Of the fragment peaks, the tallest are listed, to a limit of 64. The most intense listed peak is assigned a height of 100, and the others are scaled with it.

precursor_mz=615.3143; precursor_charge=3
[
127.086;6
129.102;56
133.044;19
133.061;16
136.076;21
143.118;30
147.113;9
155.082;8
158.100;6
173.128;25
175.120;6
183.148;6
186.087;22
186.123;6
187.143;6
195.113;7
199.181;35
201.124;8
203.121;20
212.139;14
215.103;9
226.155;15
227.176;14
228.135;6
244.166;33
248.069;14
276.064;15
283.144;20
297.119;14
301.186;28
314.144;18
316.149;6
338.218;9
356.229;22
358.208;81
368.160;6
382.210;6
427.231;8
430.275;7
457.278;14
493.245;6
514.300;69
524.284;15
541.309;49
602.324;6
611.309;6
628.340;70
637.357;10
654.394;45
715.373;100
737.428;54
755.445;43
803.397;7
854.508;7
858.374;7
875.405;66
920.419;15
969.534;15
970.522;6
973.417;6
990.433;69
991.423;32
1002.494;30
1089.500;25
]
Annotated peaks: 127.086 [internal GP-28] | 129.102 [y1-18] | 133.044 [immonium C(cam)] | 147.113 [y1] | 155.082 [internal GP] | 173.128 [internal TV-28] | 186.087 [internal QG] | 201.124 [internal TV] | 215.103 [internal VD] | 226.155 [y2-18] | 228.135 [internal VQ] | 244.166 [y2] | 248.069 [internal C(+57.02)S] | 276.064 [internal DC(+57.02)] | 301.186 [y3] | 314.144 [internal QGQ] | 316.149 [internal TVD] | 338.218 [b3-18] | 356.229 [b3] | 358.208 [y4] | 427.231 [internal QGQL] | 457.278 [y5] | 514.300 [y6] | 524.284 [b5-17] | 541.309 [b5] | 611.309 [y7-17] | 628.340 [y7] | 654.394 [b6] | 715.373 [y8] | 737.428 [b7-18] | 755.445 [b7] | 854.508 [b8] | 858.374 [y9-17] | 875.405 [y9] | 969.534 [b9] | 990.433 [y10] | 1089.500 [y11]
Ranked matches:
  KVQGQLTVDC(+57.02)SNGVGGPK, near certain
PTMs: carbamidomethylation on C10 | Calculated monoisotopic mass: 1842.9258 Da | Mass error: -2.6 ppm | Observed mass: 1842.921 Da

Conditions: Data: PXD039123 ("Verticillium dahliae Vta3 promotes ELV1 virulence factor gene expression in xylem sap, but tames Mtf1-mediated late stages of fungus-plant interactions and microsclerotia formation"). Taxonomy: Verticillium dahliae JR2. The study examines how the transcription factor Vta3 of the tomato wilt fungus Verticillium dahliae controls virulence genes and the regulator Mtf1. For proteomics, GFP-Trap pull-downs from the wild type, a free-GFP strain and a Vta3-GFP strain tested whether Mtf1 co-purifies with Vta3. Recorded for this sample: strain: JR2; material: mycelium; medium: potato dextrose medium; time: 5 days growth; extract: GFP-Trap pull-down eluate. Protease used: trypsin. Acquisition was done on Q Exactive HF. The software merged each recognised isotope cluster into one peak at charge 1.